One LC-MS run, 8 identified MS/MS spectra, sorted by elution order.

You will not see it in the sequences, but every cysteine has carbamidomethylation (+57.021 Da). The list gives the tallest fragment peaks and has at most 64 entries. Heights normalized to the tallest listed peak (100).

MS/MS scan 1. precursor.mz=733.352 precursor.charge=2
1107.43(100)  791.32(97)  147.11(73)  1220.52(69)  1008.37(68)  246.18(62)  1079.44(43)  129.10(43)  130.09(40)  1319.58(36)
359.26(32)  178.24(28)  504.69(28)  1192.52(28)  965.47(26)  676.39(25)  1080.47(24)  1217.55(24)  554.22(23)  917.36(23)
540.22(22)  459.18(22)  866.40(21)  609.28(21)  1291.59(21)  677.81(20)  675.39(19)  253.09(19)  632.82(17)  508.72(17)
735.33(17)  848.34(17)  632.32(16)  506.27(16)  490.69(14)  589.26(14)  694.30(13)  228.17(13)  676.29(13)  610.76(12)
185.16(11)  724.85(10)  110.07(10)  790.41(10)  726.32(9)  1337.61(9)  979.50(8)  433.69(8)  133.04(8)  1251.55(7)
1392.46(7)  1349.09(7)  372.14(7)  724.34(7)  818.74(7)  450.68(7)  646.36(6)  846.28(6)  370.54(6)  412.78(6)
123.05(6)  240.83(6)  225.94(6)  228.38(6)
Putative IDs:
- SDRETSN[Deamidated]GCVLVK [0.99]
Intensity explained: 65%; Protein's organism: Prevotella intermedia
Fragment annotation: 1107.43 [b10+] | 791.32 [b7+] | 147.11 [y1+] | 1220.52 [b11+] | 1008.37 [b9+] | 246.18 [y2+] | 1079.44 [a10+] | 129.10 [y1-H2O+] | 130.09 [y1-NH3+] | 1319.58 [b12+] | 359.26 [y3+] | 504.69 [b9++] | 1192.52 [a11+] | 554.22 [b10++] | 1291.59 [a12+] | 675.39 [y6+] | 632.82 [y11++ iso1] | 848.34 [b8+] | 632.32 [y11++] | 589.26 [b5+] | 228.17 [y2-H2O+] | 676.29 [b6+] | 610.76 [b11++] | 724.85 [prec-H2O++ iso1] | 790.41 [y7+] | 133.04 [immonium C(cam)] | 724.34 [prec-H2O++]

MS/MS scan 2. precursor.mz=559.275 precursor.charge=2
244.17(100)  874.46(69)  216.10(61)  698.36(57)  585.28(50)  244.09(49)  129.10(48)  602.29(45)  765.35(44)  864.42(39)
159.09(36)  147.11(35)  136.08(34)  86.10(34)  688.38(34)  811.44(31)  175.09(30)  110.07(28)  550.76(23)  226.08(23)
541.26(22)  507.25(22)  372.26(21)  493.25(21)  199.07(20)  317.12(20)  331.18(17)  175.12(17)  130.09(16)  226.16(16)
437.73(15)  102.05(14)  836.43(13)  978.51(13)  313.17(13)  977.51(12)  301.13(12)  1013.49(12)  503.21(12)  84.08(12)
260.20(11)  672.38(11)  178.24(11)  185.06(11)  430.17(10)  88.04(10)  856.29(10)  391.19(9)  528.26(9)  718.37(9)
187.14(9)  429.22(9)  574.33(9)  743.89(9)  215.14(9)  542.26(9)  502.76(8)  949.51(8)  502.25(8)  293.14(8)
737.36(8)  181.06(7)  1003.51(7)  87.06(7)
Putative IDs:
- NEWNW[Oxidation]KPK [0.90]
Intensity explained: 47%
Fragment annotation: 244.17 [y2+] | 874.46 [y6+] | 216.10 [a2+] | 244.09 [b2+] | 129.10 [y1-H2O+] | 159.09 [immonium W] | 147.11 [y1+] | 688.38 [y5+] | 550.76 [prec-NH3++] | 226.08 [b2-H2O+] | 372.26 [y3+] | 493.25 [y7-H2O++] | 130.09 [y1-NH3+] | 226.16 [y2-H2O+] | 437.73 [y6++] | 102.05 [immonium E] | 503.21 [int(WNW[Oxidation])] | 84.08 [immonium K-NH3] | 430.17 [b3+] | 429.22 [y6-NH3++] | 574.33 [y4+] | 502.76 [y7++ iso1] | 502.25 [y7++] | 87.06 [a1+]

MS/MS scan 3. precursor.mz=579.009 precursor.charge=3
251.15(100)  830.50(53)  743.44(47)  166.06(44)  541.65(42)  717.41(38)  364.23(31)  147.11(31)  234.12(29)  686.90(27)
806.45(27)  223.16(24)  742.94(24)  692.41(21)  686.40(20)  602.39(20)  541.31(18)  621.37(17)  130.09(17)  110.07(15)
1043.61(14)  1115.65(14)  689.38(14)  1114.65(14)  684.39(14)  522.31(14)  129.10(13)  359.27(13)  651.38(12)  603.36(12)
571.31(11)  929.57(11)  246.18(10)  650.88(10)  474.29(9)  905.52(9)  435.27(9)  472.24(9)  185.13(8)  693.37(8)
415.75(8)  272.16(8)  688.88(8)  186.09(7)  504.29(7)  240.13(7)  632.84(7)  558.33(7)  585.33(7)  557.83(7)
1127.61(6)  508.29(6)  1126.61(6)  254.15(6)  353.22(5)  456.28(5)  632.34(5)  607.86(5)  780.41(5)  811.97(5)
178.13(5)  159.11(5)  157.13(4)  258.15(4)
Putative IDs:
- IHLASVANVLDKDLVK [0.99]
Intensity explained: 73%; Protein's organism: Prevotella intermedia
Fragment annotation: 251.15 [b2+] | 830.50 [y7+] | 717.41 [y6+] | 364.23 [b3+] | 147.11 [y1+] | 686.90 [y13++ iso1] | 806.45 [b8+] | 223.16 [a2+] | 742.94 [y14++] | 692.41 [b7+] | 686.40 [y13++] | 602.39 [y5+] | 541.31 [y15+++] | 621.37 [b6+] | 130.09 [y1-NH3+] | 110.07 [immonium H] | 1043.61 [y9+] | 1115.65 [y10+ iso1] | 1114.65 [y10+] | 522.31 [b5+] | 129.10 [y1-H2O+] | 359.27 [y3+] | 651.38 [y12++ iso1] | 603.36 [b6-H2O+] | 929.57 [y8+] | 246.18 [y2+] | 650.88 [y12++] | 474.29 [y4+] | 905.52 [b9+] | 435.27 [b4+] | 472.24 [int(LDKD)] | 185.13 [int(LA)] | 415.75 [y7++] | 272.16 [int(LAS)] | 688.88 [b13++] | 186.09 [int(AN)] | 504.29 [b5-H2O+] | 240.13 [int(ASV-H2O)] | 558.33 [y10++ iso1] | 557.83 [y10++] | 254.15 [int(LAS-H2O)] | 456.28 [y4-H2O+] | 157.13 [int(LA-CO)] | 258.15 [int(ASV)]

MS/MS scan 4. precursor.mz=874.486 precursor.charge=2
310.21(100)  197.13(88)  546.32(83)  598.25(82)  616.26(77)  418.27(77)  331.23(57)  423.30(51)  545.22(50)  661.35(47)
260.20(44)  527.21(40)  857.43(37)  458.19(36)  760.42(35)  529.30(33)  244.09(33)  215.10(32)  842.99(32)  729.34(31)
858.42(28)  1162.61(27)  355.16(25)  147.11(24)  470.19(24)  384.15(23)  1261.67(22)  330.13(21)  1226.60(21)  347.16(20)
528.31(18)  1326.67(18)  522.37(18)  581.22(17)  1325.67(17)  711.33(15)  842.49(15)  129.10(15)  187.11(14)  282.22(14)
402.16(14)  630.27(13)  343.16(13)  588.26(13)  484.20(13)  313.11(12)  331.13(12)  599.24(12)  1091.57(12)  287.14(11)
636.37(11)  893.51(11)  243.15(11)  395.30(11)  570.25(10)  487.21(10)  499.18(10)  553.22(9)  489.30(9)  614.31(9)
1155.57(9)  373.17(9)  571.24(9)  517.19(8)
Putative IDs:
- [Delta:H(2)C(2)]-IGIIVAM[Oxidation]DKEFTQLK [0.85]
- something else [0.15]
Intensity explained: 33%
Fragment annotation: 310.21 [b3+] | 197.13 [b2+] | 423.30 [b4+] | 260.20 [y2+] | 1162.61 [y10-CH4SO+] | 355.16 [int(DKE-H2O)] | 147.11 [y1+] | 1261.67 [y11-CH4SO+] | 1226.60 [y10+] | 1326.67 [y11+ iso1] | 522.37 [b5+] | 1325.67 [y11+] | 842.49 [prec-CH4SO++] | 129.10 [y1-H2O+] | 282.22 [a3+] | 1091.57 [y9-CH4SO+] | 636.37 [y5+] | 893.51 [y7+] | 395.30 [a4+] | 489.30 [y4+] | 1155.57 [y9+] | 373.17 [int(DKE)]

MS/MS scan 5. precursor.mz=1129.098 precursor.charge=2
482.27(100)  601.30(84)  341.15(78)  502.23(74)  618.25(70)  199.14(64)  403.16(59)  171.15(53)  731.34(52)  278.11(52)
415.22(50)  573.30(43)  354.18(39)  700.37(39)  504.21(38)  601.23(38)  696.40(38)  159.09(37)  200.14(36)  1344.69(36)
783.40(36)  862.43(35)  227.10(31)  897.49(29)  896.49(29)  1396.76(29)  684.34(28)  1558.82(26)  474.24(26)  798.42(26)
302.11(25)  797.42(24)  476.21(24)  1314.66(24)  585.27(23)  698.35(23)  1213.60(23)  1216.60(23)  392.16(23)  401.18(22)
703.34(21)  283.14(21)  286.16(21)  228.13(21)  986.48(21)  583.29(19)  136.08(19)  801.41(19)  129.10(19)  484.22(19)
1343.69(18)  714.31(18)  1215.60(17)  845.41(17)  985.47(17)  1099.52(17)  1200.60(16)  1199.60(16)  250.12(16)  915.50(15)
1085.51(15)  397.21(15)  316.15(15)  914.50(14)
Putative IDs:
- VVTDWVTIKPNAAPENYNIL [0.90]
Intensity explained: 57%
Fragment annotation: 601.30 [b5+] | 341.15 [int(PEN)] | 502.23 [int(VTDW)] | 618.25 [int(PENYN)] | 199.14 [b2+] | 403.16 [int(TDW)] | 171.15 [a2+] | 731.34 [int(PENYNI)] | 415.22 [b4+] | 573.30 [a5+] | 354.18 [int(PNAA)] | 700.37 [b6+] | 504.21 [int(PENY)] | 159.09 [immonium W] | 783.40 [b7-H2O+] | 862.43 [y7+] | 897.49 [b8-H2O+ iso1] | 896.49 [b8-H2O+] | 1216.60 [y11+ iso1] | 392.16 [int(NYN)] | 401.18 [int(DWV)] | 283.14 [int(PNA)] | 583.29 [b5-H2O+] | 136.08 [immonium Y] | 801.41 [b7+] | 1343.69 [y12+] | 1215.60 [y11+] | 845.41 [y7-NH3+] | 915.50 [b8+ iso1] | 397.21 [b4-H2O+] | 316.15 [int(VTD)] | 914.50 [b8+]

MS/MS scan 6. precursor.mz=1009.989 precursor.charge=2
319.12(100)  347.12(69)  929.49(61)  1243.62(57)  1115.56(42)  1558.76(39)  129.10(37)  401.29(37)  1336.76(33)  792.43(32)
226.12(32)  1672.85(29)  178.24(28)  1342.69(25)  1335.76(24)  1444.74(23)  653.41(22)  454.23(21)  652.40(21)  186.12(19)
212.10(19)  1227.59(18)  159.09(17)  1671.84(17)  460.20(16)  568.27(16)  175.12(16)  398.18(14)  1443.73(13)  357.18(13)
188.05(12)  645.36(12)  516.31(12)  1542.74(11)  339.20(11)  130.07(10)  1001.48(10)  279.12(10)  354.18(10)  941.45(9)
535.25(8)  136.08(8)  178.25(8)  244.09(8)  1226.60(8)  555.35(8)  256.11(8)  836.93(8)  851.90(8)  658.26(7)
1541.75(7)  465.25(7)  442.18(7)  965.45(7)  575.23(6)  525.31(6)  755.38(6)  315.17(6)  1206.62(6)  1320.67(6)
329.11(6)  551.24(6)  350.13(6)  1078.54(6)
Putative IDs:
- CWIDTVQWHFEDLIR picked at isotope +1 [0.99]
Intensity explained: 56%
Fragment annotation: 319.12 [a2+] | 347.12 [b2+] | 929.49 [y7+] | 1243.62 [y9+] | 1115.56 [y8+] | 1558.76 [y12+] | 401.29 [y3+] | 792.43 [y6+] | 1672.85 [y13+ iso1] | 1342.69 [y10+] | 1444.74 [y11+ iso1] | 159.09 [immonium W] | 1671.84 [y13+] | 460.20 [b3+] | 175.12 [y1+] | 1443.73 [y11+] | 645.36 [y5+] | 516.31 [y4+] | 1542.74 [y12-NH3+ iso1] | 1226.60 [y9-NH3+] | 658.26 [b5-H2O+] | 1541.75 [y12-NH3+] | 465.25 [y7++] | 575.23 [b4+] | 329.11 [b2-H2O+]

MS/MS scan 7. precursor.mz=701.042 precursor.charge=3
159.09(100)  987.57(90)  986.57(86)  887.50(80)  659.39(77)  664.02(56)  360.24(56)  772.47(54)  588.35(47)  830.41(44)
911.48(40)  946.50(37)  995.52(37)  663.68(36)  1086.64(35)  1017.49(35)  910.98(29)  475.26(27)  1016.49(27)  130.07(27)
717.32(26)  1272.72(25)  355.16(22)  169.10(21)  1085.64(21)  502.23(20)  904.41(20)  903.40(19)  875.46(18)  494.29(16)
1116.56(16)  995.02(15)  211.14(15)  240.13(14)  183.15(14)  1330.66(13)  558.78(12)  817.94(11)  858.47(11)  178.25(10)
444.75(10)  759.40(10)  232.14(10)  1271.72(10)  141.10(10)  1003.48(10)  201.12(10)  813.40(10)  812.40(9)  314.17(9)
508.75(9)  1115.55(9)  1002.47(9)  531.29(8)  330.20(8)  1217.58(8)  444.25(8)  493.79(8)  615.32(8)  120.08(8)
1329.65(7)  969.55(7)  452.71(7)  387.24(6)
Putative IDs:
- PAADFSQWVVDIALDGRLK [0.85]
- PAADFSQWVVIDALDGRLK [0.05]
Intensity explained: 25%
Fragment annotation (best match): 159.09 [immonium W] | 772.47 [y7+] | 588.35 [y5+] | 717.32 [b7+] | 355.16 [b4+] | 169.10 [b2+] | 502.23 [b5+] | 904.41 [b8+ iso1] | 903.40 [b8+] | 240.13 [b3+] | 141.10 [a2+] | 1003.48 [b9+ iso1] | 314.17 [int(VVD)] | 1002.47 [b9+] | 120.08 [immonium F] | 1329.65 [b12+]

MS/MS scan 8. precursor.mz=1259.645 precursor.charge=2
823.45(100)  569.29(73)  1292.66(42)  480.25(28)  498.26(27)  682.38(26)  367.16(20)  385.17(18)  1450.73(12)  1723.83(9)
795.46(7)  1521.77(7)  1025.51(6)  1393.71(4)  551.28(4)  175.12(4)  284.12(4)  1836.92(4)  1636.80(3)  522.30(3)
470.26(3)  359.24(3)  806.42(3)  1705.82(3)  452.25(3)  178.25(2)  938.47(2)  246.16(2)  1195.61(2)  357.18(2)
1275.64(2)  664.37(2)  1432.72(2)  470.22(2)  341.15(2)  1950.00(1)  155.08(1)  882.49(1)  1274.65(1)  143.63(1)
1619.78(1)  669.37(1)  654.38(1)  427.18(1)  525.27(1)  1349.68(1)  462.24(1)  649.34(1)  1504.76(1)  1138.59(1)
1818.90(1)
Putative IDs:
- [Delta:H(2)C(2)]-AGETIALISDAGTPGISDPGFYLAR [0.90]
Intensity explained: 97%; Protein's organism: Prevotella intermedia
Fragment annotation: 823.45 [y7+] | 569.29 [b6+] | 1292.66 [y12+] | 480.25 [b5-H2O+] | 498.26 [b5+] | 682.38 [b7+] | 367.16 [b4-H2O+] | 385.17 [b4+] | 1450.73 [y14+] | 1723.83 [y17+] | 795.46 [b8+] | 1521.77 [y15+] | 1025.51 [y9+] | 1393.71 [y13+] | 551.28 [b6-H2O+] | 175.12 [y1+] | 284.12 [b3+] | 1836.92 [y18+] | 1636.80 [y16+] | 522.30 [y4+] | 470.26 [a5+] | 359.24 [y3+] | 806.42 [y7-NH3+] | 1705.82 [y17-H2O+] | 938.47 [y8+] | 246.16 [y2+] | 1195.61 [y11+] | 357.18 [a4+] | 1275.64 [y12-NH3+] | 664.37 [b7-H2O+] | 1432.72 [y14-H2O+] | 470.22 [int(PGISD)] | 1950.00 [y19+] | 155.08 [b2+] | 882.49 [b9+] | 1274.65 [y12-H2O+] | 1619.78 [y16-NH3+] | 669.37 [y5+] | 654.38 [a7+] | 649.34 [int(PGFYLA)] | 1504.76 [y15-NH3+] | 1138.59 [y10+] | 1818.90 [y18-H2O+]

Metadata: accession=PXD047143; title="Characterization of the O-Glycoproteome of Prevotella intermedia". The sample is from Prevotella intermedia ATCC 25611 = DSM 20706. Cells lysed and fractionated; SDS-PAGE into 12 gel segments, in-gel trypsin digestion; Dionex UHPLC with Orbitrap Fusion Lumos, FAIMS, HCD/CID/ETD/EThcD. Conditions of this sample: strain: ATCC 25611. Proteolytic enzyme: trypsin. Fragmentation was carried out by HCD, with Orbitrap Fusion Lumos as the instrument.